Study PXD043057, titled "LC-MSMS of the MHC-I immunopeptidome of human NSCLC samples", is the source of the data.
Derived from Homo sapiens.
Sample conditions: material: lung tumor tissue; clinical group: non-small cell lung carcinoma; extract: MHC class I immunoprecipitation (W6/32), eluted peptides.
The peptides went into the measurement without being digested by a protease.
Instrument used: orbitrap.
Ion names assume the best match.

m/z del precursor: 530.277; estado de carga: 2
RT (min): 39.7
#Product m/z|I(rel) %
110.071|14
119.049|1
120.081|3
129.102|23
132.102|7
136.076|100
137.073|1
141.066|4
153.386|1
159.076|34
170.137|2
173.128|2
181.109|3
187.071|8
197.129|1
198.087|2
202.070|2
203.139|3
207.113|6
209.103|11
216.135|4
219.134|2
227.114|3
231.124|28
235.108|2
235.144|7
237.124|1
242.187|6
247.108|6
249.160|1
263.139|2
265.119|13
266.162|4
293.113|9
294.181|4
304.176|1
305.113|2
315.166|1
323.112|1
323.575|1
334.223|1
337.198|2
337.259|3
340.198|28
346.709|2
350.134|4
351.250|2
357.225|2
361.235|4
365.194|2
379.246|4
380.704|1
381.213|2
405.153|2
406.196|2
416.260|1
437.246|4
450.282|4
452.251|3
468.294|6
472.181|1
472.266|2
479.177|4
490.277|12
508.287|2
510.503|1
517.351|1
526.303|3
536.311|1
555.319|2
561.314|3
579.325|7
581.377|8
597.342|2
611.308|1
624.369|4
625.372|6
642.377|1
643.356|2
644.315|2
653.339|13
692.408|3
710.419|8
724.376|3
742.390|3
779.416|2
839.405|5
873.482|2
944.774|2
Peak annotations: imm H (110.071), y1 (132.102), imm Y (136.076), a2 (159.076), HA-CO internal (181.109), b2 (187.071), y2 (203.139), AY-CO internal (207.113), HA internal (209.103), AY internal (235.108), LK internal (242.187), YE-CO internal (265.119), KH internal (266.162), YE internal (293.113), KHA internal (337.198), y3 (340.198), y6-H2O++ (346.709), b3 (350.134), LKH internal (379.246), YEL internal (406.196), y7++ (437.246), y4-H2O (450.282), y4 (468.294), b4 (479.177), ELKH internal (508.287), y5 (581.377), y6-H2O (692.408), y6 (710.419), b7-H2O (839.405), y7 (873.482)
Match: DAYELKHAL
How sure: 99%
Modifications: none; Molecular formula: C48H74N12O15; Calculated monoisotopic mass: 1058.5397 Da; Intensity explained: 60%; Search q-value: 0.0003; Species: Homo sapiens; Measured neutral mass: 1058.539 Da; Residues the ladder does not order: D1-A2